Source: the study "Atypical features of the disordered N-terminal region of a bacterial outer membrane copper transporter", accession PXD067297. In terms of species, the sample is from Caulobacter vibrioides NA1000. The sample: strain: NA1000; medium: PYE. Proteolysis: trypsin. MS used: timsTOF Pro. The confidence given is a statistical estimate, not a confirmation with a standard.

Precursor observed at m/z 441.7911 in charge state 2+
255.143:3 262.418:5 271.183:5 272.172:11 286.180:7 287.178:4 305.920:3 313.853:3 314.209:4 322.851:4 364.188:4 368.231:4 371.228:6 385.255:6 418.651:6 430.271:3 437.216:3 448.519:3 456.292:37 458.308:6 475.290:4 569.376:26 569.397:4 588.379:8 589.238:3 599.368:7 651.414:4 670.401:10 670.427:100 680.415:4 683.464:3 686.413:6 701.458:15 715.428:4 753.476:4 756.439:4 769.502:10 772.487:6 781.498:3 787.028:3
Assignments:
255.143 y2-17
272.172 y2
314.209 b3
368.231 y3-17
385.255 y3
456.292 y4
569.376 y5
670.427 y6
769.502 y7
Top candidate: LVTIALPR - 99%
Monoisotopic mass: 881.5698 Da
Explained intensity: 57%
Bond coverage: 6 of 7
Source protein: Large ribosomal subunit protein uL5 (rplE, B8H4E6)
Residues: 109-116
Observed mass: 881.568 Da